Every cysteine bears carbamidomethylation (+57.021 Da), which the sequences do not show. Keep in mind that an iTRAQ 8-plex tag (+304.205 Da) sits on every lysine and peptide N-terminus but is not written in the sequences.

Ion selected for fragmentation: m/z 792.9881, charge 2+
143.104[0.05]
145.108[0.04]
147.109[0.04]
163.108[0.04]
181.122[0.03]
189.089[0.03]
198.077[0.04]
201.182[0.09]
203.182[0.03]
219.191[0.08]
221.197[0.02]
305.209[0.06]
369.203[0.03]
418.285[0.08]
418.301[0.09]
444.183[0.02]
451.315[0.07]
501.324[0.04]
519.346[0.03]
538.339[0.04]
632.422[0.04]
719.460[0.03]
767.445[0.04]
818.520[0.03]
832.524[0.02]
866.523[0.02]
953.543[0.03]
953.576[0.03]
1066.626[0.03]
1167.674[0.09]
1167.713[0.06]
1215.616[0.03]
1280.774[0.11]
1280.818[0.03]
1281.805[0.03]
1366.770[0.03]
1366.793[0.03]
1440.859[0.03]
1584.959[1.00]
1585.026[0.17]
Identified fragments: 451.315 is y1 +K, 538.339 is y2 +S, 767.445 is y4 +TQ, 866.523 is y5 +V, 953.543 is y6 +S, 1066.626 is y7 +L, 1167.674 is y8 +T, 418.301 is b1 +I, 519.346 is b2 +T, 632.422 is b3 +L, 719.460 is b4 +S, 818.520 is b5 +V, 501.324 is b2-H2O, 1584.959 is prec, 305.209 is intact tag
Shortlist:
  ITLSVTQSK, probability 99%
Modified residues: only the fixed ones
Elemental formula: C56[13C]14H125N17[15N]2O21
Monoisotopic mass: 1583.9708 Da
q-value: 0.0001
Measured neutral mass: 1583.962 Da

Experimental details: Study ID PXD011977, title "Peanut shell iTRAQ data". The sample comes from Arachis hypogaea. Digestion enzyme: trypsin. The spectra were recorded on TripleTOF 5600.